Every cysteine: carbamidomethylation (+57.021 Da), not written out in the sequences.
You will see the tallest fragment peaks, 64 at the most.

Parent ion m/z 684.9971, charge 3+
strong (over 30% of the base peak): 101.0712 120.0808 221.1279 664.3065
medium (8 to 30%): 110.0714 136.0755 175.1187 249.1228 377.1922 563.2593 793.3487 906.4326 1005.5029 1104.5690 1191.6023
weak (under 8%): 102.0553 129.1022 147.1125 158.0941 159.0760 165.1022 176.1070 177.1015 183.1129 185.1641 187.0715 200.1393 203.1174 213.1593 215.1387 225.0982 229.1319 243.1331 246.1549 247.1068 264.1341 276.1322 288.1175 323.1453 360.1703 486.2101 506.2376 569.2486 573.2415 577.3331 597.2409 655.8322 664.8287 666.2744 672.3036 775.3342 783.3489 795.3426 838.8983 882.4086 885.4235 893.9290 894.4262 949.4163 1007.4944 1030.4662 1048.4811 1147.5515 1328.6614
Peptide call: TFQYGQHSVVLETGEMAR, 99%
Mods: none
Formula: C89H137N25O29S
Calculated mass: 2051.9735 Da
Precursor mass error: -1.9 ppm
Matched intensity: 86%
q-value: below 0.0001
Order not fixed by the main ion series: T1-F2, Q3-Q6
Peak labels:
101.0712 Q immonium
102.0553 E immonium
110.0714 H immonium
120.0808 F immonium
136.0755 Y immonium
158.0941 y1-NH3
159.0760 int TG
175.1187 y1
185.1641 int VL-CO
187.0715 int GE
213.1593 int VL
215.1387 int LE-CO
221.1279 a2
225.0982 int HS
229.1319 y2-NH3
243.1331 int LE
246.1549 y2
249.1228 b2
276.1322 int FQ
288.1175 int ETG
323.1453 int GQH
360.1703 y3-NH3
377.1922 y3
486.2101 int YGQH
506.2376 y4
563.2593 y5
655.8322 y12-H2O 2+
664.3065 y6
664.8287 y12 2+
775.3342 y7-H2O
793.3487 y7
838.8983 b15 2+
893.9290 y16-H2O 2+
894.4262 y16-NH3 2+
906.4326 y8
949.4163 b8
1005.5029 y9
1030.4662 b9-H2O
1048.4811 b9
1104.5690 y10
1147.5515 b10
1191.6023 y11
1328.6614 y12

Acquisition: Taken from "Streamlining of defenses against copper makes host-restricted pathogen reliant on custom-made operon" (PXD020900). Organism of origin: Bordetella bronchiseptica. Sample details: material: cells; medium: Stainer-Scholte medium. The digesting enzyme was trypsin. MS/MS acquired on Q Exactive.